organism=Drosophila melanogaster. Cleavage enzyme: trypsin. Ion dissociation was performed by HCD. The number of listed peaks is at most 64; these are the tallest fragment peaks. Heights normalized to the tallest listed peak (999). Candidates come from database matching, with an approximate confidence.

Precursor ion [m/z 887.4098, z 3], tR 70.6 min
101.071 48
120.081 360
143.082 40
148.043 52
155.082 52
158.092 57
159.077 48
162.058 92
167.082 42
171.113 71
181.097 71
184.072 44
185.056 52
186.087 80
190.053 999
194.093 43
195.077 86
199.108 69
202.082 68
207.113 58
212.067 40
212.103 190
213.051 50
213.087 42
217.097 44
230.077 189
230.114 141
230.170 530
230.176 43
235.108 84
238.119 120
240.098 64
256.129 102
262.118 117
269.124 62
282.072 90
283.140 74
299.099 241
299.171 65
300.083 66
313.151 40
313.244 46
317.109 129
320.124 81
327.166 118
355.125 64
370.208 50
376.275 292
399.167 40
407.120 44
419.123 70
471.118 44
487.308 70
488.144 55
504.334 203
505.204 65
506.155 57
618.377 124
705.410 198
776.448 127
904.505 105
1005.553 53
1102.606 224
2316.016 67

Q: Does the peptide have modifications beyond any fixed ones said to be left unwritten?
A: Yes, the peptide carries acetylation on the N-terminus, oxidation on M1 and a TMT 6/10/11-plex tag on K23.

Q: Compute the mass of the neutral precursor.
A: 2659.208 Da = 3 × (m/z − 1.00728).

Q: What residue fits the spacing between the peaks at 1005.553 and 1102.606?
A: The gap comes to 97.053. The residue that fits is proline (P), residue mass 97.053.

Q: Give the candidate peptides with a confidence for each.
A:
* (ac)-M(ox)NDSFGDFNATQTAPTGAASNQK(tmt)	0.99

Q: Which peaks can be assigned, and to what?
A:
* 101.071 = immonium Q
* 120.081 = immonium F
* 143.082 = AA internal
* 158.092 = NA-CO internal
* 159.077 = TG internal
* 162.058 = a1
* 171.113 = PT-CO internal
* 181.097 = PT-H2O internal
* 184.072 = SN-H2O internal
* 186.087 = NA internal
* 190.053 = b1
* 199.108 = PT internal
* 202.082 = SN internal
* 207.113 = SF-CO internal
* 212.103 = TQ-H2O internal
* 217.097 = SF-H2O internal
* 230.077 = ND internal
* 230.114 = TQ internal
* 230.170 = whole tag
* 235.108 = SF internal
* 238.119 = PTG-H2O internal
* 240.098 = b2-CH4SO
* 256.129 = PTG internal
* 262.118 = FN internal
* 299.099 = NDS-H2O internal
* 317.109 = NDS internal
* 320.124 = FGD internal
* 327.166 = APTG internal
* 355.125 = b3-CH4SO
* 376.275 = y1
* 419.123 = b3
* 487.308 = y2-NH3
* 488.144 = b4-H2O
* 504.334 = y2
* 506.155 = b4
* 618.377 = y3
* 705.410 = y4
* 776.448 = y5
* 904.505 = y7
* 1005.553 = y8
* 1102.606 = y9

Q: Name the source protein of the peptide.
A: RH07841p (RPA2, Q8SXG3), residues 1 to 23; number of other genes with the same peptide: 1.

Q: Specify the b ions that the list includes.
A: b1, b3 and b4.